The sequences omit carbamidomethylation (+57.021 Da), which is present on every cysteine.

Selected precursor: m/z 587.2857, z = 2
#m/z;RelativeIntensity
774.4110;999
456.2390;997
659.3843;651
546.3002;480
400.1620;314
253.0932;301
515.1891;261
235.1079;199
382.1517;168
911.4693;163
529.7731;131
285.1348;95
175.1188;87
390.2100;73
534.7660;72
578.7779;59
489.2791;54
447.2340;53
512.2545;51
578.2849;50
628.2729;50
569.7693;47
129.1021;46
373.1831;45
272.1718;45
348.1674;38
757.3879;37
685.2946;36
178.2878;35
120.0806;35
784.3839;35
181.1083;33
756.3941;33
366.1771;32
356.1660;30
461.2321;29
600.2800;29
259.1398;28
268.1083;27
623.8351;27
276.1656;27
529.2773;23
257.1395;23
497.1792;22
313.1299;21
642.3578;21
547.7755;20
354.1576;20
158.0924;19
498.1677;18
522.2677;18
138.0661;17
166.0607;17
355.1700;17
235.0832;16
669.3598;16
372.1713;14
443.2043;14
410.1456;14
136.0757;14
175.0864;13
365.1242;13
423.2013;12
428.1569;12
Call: DFHDLGVNTR
Confidence in the match: 99%
Formula: C50H76N16O17
Monoisotopic mass: 1172.5574 Da
Precursor error: -0.5 ppm
Matched intensity: 88%
Bonds covered: 9 of 9
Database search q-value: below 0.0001
From protein: Piwi-like protein 1 (Piwil1, Q9JMB7)
Location: 86-95
Neutral mass: 1172.557 Da
Order not shown by the fragments: none
Interpreted peaks: 175.1188 = y1 | 276.1656 = y2 | 390.2100 = y3 | 489.2791 = y4 | 546.3002 = y5 | 659.3843 = y6 | 774.4110 = y7 | 911.4693 = y8 | 456.2390 = y8(2+) | 529.7731 = y9(2+) | 400.1620 = b3 | 515.1891 = b4 | 628.2729 = b5 | 685.2946 = b6 | 158.0924 = y1-NH3 | 259.1398 = y2-NH3 | 373.1831 = y3-NH3 | 529.2773 = y5-NH3 | 642.3578 = y6-NH3 | 756.3941 = y7-H2O | 757.3879 = y7-NH3 | 447.2340 = y8-H2O(2+) | 382.1517 = b3-H2O | 497.1792 = b4-H2O | 235.1079 = a2 | 372.1713 = a3 | 600.2800 = a5 | 578.2849 = precursor-H2O(2+) | 578.7779 = precursor-NH3(2+) | 253.0932 = internal HD | 257.1395 = internal FH-CO | 285.1348 = internal FH | 366.1771 = internal HDL | 423.2013 = internal HDLG | 120.0806 = imm. F

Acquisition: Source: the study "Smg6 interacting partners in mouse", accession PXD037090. The sample derives from Mus musculus. Recorded for this sample: material: chromatoid body from testis; genotype: control (Smg6 floxed, Ngn3-Cre negative); extract: DDX4 immunoprecipitation (chromatoid body isolation). For digestion, trypsin was used. Recorded with HCD fragmentation (instrument: LTQ Orbitrap Elite).